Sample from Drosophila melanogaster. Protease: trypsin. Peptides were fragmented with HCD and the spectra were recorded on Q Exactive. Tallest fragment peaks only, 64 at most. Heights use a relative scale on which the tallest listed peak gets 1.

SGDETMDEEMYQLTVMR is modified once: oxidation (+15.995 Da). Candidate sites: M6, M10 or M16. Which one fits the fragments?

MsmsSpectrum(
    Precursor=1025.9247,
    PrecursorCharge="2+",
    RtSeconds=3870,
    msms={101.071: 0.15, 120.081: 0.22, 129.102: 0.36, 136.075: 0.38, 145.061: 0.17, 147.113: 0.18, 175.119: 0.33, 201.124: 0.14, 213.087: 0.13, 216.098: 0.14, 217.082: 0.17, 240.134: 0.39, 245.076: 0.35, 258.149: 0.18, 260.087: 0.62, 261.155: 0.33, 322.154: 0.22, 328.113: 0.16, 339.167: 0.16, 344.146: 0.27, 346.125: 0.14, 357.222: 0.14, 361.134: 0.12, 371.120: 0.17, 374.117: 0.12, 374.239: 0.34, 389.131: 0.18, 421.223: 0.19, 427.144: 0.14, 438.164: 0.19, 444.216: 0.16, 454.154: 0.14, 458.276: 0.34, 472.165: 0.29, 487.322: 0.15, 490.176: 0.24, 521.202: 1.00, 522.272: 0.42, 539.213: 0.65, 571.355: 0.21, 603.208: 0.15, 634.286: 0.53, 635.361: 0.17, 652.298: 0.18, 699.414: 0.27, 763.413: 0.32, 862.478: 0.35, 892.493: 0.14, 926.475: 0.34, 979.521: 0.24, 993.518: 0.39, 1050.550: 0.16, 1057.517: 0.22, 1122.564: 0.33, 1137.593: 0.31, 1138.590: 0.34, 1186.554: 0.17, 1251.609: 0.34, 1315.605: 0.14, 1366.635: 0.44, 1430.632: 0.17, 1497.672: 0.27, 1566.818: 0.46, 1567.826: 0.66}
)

The ion evidence from y4 at 522.272, y6 at 763.413 and y7 at 926.475 matches a modified M16 and not a modification on M10. Looking at y4 at 522.272, y6 at 763.413 and y7 at 926.475, the match is with M16, not with M6. Assigned site M16: SGDETMDEEMYQLTVM(+15.99)R.

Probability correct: 0.99
Marked peaks: 101.071 immonium Q; 136.075 immonium Y; 145.061 b2; 175.119 y1; 260.087 b3; 322.154 y2; 328.113 DET-H2O internal; 346.125 DET internal; 357.222 y3-CH4SO; 361.134 a4; 371.120 b4-H2O; 374.117 DEE internal; 389.131 b4; 421.223 y3; 458.276 y4-CH4SO; 472.165 b5-H2O; 490.176 b5; 522.272 y4; 571.355 y5-CH4SO; 603.208 b6-H2O; 635.361 y5; 699.414 y6-CH4SO; 763.413 y6; 862.478 y7-CH4SO; 926.475 y7; 993.518 y8-CH4SO; 1057.517 y8; 1122.564 y9-CH4SO; 1186.554 y9; 1251.609 y10-CH4SO; 1315.605 y10; 1366.635 y11-CH4SO; 1430.632 y11; 1497.672 y12-CH4SO